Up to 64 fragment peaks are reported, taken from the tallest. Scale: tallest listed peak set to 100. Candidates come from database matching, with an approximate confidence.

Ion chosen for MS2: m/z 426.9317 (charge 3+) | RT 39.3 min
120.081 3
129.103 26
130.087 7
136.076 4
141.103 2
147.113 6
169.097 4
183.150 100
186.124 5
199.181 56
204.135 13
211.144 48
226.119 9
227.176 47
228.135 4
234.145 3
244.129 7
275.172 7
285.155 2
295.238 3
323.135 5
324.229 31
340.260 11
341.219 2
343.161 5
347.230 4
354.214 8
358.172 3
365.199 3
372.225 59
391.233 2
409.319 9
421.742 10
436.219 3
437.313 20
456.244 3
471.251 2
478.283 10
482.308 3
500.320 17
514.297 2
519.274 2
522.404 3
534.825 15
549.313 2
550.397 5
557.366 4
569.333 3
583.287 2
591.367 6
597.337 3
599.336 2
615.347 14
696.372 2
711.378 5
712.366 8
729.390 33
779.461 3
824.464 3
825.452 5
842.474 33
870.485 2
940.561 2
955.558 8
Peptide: PLLLLNDKPAGK
Posterior probability: 99%
Mods: none; Formula: C59H103N15O16; Calculated mass: 1277.7707 Da; Precursor mass error: +2.0 ppm; Bonds covered: 11 of 11; From protein: Copine-2 (CPNE2, Q96FN4); Residues: 130-141; Protein's organism: Homo sapiens; Residues the ladder does not order: none
Explained peaks:
120.081 3 unknown
129.103 26 y1-H2O+
130.087 7 y1-NH3+
136.076 4 unknown
141.103 2 internal-PA-CO
147.113 6 y1+
169.097 4 internal-PA
183.150 100 a2+
186.124 5 y2-H2O+
199.181 56 internal-LL-CO
204.135 13 y2+
211.144 48 b2+
226.119 9 internal-PAG
227.176 47 internal-LL
228.135 4 internal-LN
234.145 3 unknown
244.129 7 internal-DK
275.172 7 y3+
285.155 2 unknown
295.238 3 unknown
323.135 5 unknown
324.229 31 b3+
340.260 11 internal-LLL
341.219 2 internal-LLN
343.161 5 internal-LND
347.230 4 unknown
354.214 8 y4-H2O+
358.172 3 internal-NDK
365.199 3 y7++
372.225 59 y4+
391.233 2 unknown
409.319 9 a4+
421.742 10 y8++
436.219 3 unknown
437.313 20 b4+
456.244 3 internal-LLND
471.251 2 unknown
478.283 10 y9++
482.308 3 unknown
500.320 17 y5+
514.297 2 unknown
519.274 2 unknown
522.404 3 a5+
534.825 15 y10++
549.313 2 unknown
550.397 5 b5+
557.366 4 unknown
569.333 3 unknown
583.287 2 unknown
591.367 6 y11++
597.337 3 y6-H2O+
599.336 2 unknown
615.347 14 y6+
696.372 2 unknown
711.378 5 y7-H2O+
712.366 8 y7-NH3+
729.390 33 y7+
779.461 3 b7+
824.464 3 y8-H2O+
825.452 5 y8-NH3+
842.474 33 y8+
870.485 2 unknown
940.561 2 unknown
955.558 8 y9+

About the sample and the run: organism=Homo sapiens. Digestion protease: trypsin. Spectra were acquired by HCD fragmentation.